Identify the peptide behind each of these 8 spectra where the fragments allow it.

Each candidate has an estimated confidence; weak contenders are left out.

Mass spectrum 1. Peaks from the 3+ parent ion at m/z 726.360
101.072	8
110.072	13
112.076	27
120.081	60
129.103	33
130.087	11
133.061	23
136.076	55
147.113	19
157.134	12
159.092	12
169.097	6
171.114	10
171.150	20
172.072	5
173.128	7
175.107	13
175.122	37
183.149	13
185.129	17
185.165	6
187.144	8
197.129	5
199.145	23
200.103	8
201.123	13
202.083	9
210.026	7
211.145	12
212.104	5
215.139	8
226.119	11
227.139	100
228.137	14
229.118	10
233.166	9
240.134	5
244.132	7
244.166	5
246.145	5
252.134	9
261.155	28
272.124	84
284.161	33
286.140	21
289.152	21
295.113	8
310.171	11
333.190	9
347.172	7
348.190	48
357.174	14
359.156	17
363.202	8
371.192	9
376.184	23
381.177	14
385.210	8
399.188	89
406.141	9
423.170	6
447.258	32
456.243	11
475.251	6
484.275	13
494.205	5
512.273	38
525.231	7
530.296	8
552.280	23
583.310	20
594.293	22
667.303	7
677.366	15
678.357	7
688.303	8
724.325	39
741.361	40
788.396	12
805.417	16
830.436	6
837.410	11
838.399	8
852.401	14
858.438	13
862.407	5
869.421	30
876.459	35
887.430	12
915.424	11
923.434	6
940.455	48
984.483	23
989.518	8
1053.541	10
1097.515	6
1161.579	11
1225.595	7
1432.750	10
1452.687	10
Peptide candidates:
  IGGYPPDTNYLFLGDYVDR via the M+2 peak 0.95
Modifications: none
Observed mass: 2176.058 Da (M+2 peak)
Ion assignments: F immonium 120.08 | Y immonium 136.08 | b2 171.11 | y1 175.12 | b3 228.14 | y4 552.28 | y5 667.30 | y6 724.33 | y7 837.41 | a9 887.43 | b9 915.42 | y8 984.48

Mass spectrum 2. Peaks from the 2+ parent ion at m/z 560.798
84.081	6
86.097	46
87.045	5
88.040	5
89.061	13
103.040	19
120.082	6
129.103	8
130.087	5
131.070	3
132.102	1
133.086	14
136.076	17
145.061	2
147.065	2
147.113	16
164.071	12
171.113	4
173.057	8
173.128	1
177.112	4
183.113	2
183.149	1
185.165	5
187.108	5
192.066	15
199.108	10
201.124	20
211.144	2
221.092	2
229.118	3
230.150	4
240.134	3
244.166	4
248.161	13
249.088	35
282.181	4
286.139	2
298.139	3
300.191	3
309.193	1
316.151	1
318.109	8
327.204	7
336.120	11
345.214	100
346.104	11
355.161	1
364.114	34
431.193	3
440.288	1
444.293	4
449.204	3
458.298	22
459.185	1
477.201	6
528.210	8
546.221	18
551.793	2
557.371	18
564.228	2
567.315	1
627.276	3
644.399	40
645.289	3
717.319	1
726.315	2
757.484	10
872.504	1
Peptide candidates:
  (+27.99)-YGDLSVLPTK 0.85
Modifications: formylation on the N-terminus
Observed mass: 1119.581 Da
Ion assignments: K-NH3 immonium 84.08 | L/I immonium 86.10 | D immonium 88.04 | y1-H2O 129.10 | y1-NH3 130.09 | Y immonium 136.08 | int. GD-CO 145.06 | y1 147.11 | a1 164.07 | int. PT-CO 171.11 | int. GD 173.06 | int. LS-CO 173.13 | int. LS-H2O 183.11 | int. LP-CO 183.15 | int. SV 187.11 | b1 192.07 | int. PT 199.11 | int. LS 201.12 | int. LP 211.14 | a2 221.09 | int. DL 229.12 | y2-H2O 230.15 | y2 248.16 | b2 249.09 | int. LSV-H2O 282.18 | int. GDL 286.14 | int. DLS-H2O 298.14 | int. LSV 300.19 | int. DLS 316.15 | y3-H2O 327.20 | a3 336.12 | y3 345.21 | b3-H2O 346.10 | b3 364.11 | y4-H2O 440.29 | a4 449.20 | y4 458.30 | b4-H2O 459.19 | b4 477.20 | b5-H2O 546.22 | precursor-H2O^2+ 551.79 | y5 557.37 | b5 564.23 | y6 644.40 | b6-H2O 645.29 | y7 757.48 | y8 872.50

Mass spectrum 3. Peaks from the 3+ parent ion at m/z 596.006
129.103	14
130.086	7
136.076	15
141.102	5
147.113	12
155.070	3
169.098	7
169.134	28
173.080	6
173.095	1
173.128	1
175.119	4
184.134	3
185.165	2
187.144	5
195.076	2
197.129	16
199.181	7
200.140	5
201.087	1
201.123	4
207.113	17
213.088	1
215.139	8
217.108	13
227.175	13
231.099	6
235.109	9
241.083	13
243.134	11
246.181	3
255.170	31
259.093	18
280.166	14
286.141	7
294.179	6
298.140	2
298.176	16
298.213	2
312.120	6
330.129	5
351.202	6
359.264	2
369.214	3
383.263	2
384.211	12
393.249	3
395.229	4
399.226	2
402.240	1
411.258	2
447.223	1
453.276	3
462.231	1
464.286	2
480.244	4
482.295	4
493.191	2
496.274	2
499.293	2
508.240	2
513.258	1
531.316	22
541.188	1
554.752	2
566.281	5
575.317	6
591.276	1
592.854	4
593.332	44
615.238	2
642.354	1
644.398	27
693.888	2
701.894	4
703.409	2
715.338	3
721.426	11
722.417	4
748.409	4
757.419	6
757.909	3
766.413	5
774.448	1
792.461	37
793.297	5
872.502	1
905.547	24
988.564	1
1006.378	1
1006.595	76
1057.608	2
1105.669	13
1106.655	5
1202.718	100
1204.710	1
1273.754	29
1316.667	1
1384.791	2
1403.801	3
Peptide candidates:
  (+27.99)-IIEEAPVTIAKPTTFK 0.80
Observed mass: 1784.996 Da
Ion assignments: y1-H2O 129.10 | y1-NH3 130.09 | int. AP-CO 141.10 | y1 147.11 | int. AP 169.10 | int. PV-CO 169.13 | int. VT-CO 173.13 | int. TI-CO 187.14 | int. PV 197.13 | int. AK 200.14 | int. EA 201.09 | int. VT 201.12 | int. TI 215.14 | a2 227.18 | int. EE-CO 231.10 | int. EE-H2O 241.08 | int. IE 243.13 | b2 255.17 | int. EE 259.09 | int. PVT-H2O 280.17 | y2 294.18 | int. EAP 298.14 | int. PVT 298.18 | int. EEA-H2O 312.12 | int. EEA 330.13 | int. APVT 369.21 | b3 384.21 | y3 395.23 | int. PVTI 411.26 | int. PTTF 447.22 | y8^2+ 453.28 | int. PVTIA 482.30 | y4 496.27 | b4 513.26 | b5-H2O 566.28 | y5-H2O 575.32 | y11-H2O^2+ 592.85 | y5 593.33 | y13^2+ 701.89 | y6-H2O 703.41 | y6 721.43 | y14-H2O^2+ 757.42 | y14-NH3^2+ 757.91 | y14^2+ 766.41 | y7-H2O 774.45 | y7 792.46 | y8 905.55 | y9 1006.60 | y10 1105.67 | y11 1202.72 | y12 1273.75 | y13-H2O 1384.79

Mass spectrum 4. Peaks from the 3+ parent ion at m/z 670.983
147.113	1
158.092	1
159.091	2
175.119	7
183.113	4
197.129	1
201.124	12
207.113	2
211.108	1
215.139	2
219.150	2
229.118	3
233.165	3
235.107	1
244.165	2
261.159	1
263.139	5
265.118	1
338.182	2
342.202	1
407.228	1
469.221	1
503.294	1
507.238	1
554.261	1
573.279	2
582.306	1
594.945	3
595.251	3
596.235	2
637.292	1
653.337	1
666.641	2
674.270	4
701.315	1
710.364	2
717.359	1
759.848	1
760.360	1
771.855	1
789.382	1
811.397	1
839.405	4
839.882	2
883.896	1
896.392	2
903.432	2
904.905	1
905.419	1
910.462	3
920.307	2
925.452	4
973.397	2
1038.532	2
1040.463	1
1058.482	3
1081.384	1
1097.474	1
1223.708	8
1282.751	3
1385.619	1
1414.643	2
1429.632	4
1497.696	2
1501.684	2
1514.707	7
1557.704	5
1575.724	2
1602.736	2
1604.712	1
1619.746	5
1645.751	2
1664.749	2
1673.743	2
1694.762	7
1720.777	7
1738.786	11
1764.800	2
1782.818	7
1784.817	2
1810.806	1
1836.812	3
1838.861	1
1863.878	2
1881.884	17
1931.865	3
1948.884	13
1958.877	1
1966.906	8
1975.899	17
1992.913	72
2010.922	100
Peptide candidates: unassigned
Observed mass: 2009.927 Da

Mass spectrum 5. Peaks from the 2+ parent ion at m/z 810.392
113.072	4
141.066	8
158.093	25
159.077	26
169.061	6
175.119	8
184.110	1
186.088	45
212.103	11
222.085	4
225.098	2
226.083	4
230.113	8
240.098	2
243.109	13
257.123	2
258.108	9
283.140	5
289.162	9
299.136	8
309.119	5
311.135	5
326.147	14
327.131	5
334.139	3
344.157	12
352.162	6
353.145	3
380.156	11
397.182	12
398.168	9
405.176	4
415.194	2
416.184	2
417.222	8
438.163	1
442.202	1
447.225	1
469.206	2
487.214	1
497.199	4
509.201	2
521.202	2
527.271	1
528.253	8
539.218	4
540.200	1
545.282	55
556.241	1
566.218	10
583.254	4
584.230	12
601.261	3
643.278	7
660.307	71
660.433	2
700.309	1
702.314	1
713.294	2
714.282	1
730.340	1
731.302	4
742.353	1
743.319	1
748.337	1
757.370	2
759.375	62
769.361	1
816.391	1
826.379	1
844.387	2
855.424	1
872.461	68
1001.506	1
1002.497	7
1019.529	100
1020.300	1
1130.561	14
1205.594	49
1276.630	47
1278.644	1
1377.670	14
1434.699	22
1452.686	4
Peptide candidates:
  NAGTAE(+57.02)FLVDQQNR 0.90
Modifications: carbamidomethylation on E6
Observed mass: 1618.769 Da
Ion assignments: int. GT-H2O 141.07 | a2 158.09 | int. GT 159.08 | b2-NH3 169.06 | y1 175.12 | b2 186.09 | int. AGT-H2O 212.10 | b3-H2O 225.10 | b3-NH3 226.08 | int. AGT 230.11 | int. AE(+57.02)-H2O 240.10 | b3 243.11 | int. QQ 257.12 | int. AE(+57.02) 258.11 | y2 289.16 | b4-H2O 326.15 | b4-NH3 327.13 | int. E(+57.02)F 334.14 | b4 344.16 | b5-H2O 397.18 | b5-NH3 398.17 | int. AE(+57.02)F 405.18 | b5 415.19 | y3 417.22 | int. E(+57.02)FL 447.23 | y4-H2O 527.27 | y4-NH3 528.25 | y4 545.28 | b6-H2O 583.25 | b6-NH3 584.23 | b6 601.26 | y5-NH3 643.28 | y5 660.31 | b7-NH3 731.30 | y6-NH3 742.35 | y6 759.38 | b8-NH3 844.39 | y7 872.46 | y8-NH3 1002.50 | y8 1019.53 | y9 1205.59 | y10 1276.63 | y11 1377.67 | y12 1434.70

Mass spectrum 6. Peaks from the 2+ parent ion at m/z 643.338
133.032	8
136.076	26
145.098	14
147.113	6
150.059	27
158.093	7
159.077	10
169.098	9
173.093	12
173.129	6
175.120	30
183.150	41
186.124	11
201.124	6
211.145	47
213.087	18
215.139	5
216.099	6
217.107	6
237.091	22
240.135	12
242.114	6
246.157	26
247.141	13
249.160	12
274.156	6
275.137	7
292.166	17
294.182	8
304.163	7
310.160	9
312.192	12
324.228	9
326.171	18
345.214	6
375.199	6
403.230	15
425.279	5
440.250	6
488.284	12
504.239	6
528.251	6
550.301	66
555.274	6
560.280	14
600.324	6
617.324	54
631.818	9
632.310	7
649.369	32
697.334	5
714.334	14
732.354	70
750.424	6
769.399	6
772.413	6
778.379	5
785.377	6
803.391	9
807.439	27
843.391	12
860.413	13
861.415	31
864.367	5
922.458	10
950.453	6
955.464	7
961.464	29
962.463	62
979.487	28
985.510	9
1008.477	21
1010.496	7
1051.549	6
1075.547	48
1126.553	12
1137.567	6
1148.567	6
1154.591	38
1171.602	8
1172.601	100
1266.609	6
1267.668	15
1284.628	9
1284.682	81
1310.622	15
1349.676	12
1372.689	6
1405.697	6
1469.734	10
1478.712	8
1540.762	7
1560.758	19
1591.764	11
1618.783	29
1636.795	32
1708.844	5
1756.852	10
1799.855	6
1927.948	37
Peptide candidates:
  LPLTQDEIEAR via the M+1 peak 0.90
Modifications: none
Observed mass: 1284.661 Da (M+1 peak)
Ion assignments: y1-NH3 158.09 | y1 175.12 | a2 183.15 | b2 211.15 | y2 246.16 | int. PLT-H2O 294.18 | int. PLT 312.19 | b3 324.23 | y3 375.20 | b4 425.28 | int. PLTQ 440.25 | y4 488.28 | y5 617.32 | y6 732.35 | y7-NH3 843.39 | y7 860.41 | y7 iso1 861.42 | y8 961.46 | y8 iso1 962.46 | y10 1171.60 | y10 iso1 1172.60 | precursor 1284.68

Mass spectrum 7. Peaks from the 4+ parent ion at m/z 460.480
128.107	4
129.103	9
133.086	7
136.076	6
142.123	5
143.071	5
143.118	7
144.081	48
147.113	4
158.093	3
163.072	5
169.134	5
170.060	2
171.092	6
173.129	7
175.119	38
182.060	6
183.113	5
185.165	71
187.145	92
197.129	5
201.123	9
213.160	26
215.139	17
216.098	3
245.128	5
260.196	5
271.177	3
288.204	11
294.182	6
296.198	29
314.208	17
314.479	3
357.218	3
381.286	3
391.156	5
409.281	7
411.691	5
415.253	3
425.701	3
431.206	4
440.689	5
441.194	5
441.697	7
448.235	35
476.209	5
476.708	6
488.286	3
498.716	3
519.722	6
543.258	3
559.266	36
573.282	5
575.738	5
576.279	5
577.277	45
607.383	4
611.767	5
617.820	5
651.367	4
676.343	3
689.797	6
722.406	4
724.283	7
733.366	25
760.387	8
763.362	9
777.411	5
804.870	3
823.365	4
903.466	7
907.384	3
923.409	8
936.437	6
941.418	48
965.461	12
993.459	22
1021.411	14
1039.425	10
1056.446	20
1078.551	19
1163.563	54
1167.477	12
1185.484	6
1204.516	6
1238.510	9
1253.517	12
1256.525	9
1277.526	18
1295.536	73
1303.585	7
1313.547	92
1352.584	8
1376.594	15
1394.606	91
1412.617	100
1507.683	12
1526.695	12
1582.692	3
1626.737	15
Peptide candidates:
  IVTIVGAEDGLGVEC(+57.02)LR and a calcium ion in place of two protons (+37.947 Da), position not fixed by the fragments 0.90
Observed mass: 1837.891 Da
Ion assignments: y1-NH3 158.09 | int. VT-CO 173.13 | y1 175.12 | int. VT-H2O 183.11 | a2 185.17 | int. TI-CO 187.15 | int. TI-H2O 197.13 | int. VT 201.12 | b2 213.16 | int. TI 215.14 | y2-NH3 271.18 | y2 288.20 | b3-H2O 296.20 | b3 314.21 | b4-H2O 409.28 | y3-NH3 431.21 | y3 448.24 | y9-H2O^2+ 519.72 | y4-H2O 559.27 | y4 577.28 | y5 676.34 | y6 733.37 | y15-H2O^2+ 804.87 | y8 903.47 | b9 936.44 | a10 965.46 | b10 993.46 | y9-NH3 1039.43 | y9 1056.45 | b12 1163.56 | y10-H2O 1167.48 | y10 1185.48 | y11-H2O 1238.51 | y11 1256.53 | y12-H2O 1295.54 | y12 1313.55 | y13-H2O 1394.61 | y13 1412.62 | y14-H2O 1507.68 | y15 1626.74

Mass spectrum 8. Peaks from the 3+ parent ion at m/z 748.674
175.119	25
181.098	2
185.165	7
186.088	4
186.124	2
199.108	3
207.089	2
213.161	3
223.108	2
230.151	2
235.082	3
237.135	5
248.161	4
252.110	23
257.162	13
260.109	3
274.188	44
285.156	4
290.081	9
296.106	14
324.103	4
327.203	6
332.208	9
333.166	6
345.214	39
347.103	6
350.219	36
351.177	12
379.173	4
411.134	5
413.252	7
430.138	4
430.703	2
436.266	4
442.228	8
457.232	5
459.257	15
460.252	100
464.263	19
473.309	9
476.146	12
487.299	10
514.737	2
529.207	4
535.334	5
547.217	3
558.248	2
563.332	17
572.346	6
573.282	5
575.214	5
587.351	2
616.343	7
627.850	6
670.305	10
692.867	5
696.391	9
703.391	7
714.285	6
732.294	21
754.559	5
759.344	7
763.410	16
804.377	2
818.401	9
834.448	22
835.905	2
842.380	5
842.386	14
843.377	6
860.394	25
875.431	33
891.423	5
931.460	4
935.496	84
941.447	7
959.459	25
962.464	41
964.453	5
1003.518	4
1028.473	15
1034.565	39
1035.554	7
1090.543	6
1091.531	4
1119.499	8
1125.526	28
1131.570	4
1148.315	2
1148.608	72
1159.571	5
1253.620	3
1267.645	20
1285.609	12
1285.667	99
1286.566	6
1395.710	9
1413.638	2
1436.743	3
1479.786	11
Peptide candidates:
  KAGGVC(+57.02)EGTVC(+57.02)YSGDMLNPTK 0.99
Modifications: carbamidomethylation on C6 and carbamidomethylation on C11
Observed mass: 2243.000 Da
Ion assignments: int. AGG 186.09 | y2-H2O 230.15 | y2 248.16 | b3 257.16 | int. AGGV 285.16 | y3-H2O 327.20 | y3 345.21 | int. C(+57.02)EG 347.10 | int. C(+57.02)YS 411.13 | b5 413.25 | b9^2+ 430.70 | y4-NH3 442.23 | y4 459.26 | y5 572.35 | b6 573.28 | b8 759.34 | y7 818.40 | b9-H2O 842.38 | b9 860.39 | y8 875.43 | b10-H2O 941.45 | b10 959.46 | y9 962.46 | b11 1119.50 | y10 1125.53

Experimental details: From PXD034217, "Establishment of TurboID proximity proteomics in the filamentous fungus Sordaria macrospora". In terms of species, the sample is from Sordaria macrospora. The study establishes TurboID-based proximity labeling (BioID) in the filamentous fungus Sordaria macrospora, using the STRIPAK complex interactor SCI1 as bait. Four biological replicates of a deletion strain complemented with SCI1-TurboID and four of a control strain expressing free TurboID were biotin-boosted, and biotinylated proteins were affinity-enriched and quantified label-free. The protease here was trypsin. The instrument in this experiment was Q Exactive HF. These are deconvoluted peaks, so an ion of higher charge, the precursor included, can appear at its 1+ m/z.